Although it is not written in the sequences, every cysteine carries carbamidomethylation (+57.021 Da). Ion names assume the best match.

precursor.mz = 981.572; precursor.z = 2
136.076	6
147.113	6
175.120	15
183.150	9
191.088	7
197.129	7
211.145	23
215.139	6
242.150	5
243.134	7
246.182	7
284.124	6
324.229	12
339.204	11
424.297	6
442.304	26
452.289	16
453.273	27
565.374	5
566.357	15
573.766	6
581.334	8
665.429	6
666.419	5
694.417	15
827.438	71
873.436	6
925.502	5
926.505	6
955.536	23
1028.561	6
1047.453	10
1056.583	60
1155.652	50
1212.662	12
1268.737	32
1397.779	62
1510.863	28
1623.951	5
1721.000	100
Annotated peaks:
y1 +R: 175.120
y8: 827.438
y9 +K: 955.536
y10 +T: 1056.583
y11 +V: 1155.652
y12 +I: 1268.737
y13 +E: 1397.779
y14 +I: 1510.863
y15 +L: 1623.951
y16 +P: 1721.000
b3 +AGI: 242.150
b4 +P: 339.204
b5 +L: 452.289
b6 +I: 565.374
b7 +E: 694.417
a7: 666.419
internal IP-CO: 183.150
internal IP: 211.145
internal IE-CO: 215.139
internal IE: 243.134
internal IPL: 324.229
internal IVTK: 442.304
internal PLIE: 453.273
internal PLIEI: 566.357
internal PLIEIV: 665.429
Top hit: AGIPLIEIVTKPIQGAGER
Posterior probability: 0.99
Modifications: none; Formula: C88H152N24O26; Observed mass: 1961.129 Da

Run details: organism=Streptomyces rimosus subsp. rimosus. Experimental condition: material: cells. The protease used was trypsin. Measured on Q Exactive HF. Fragments with a clear isotope pattern were recalculated as singly charged ions.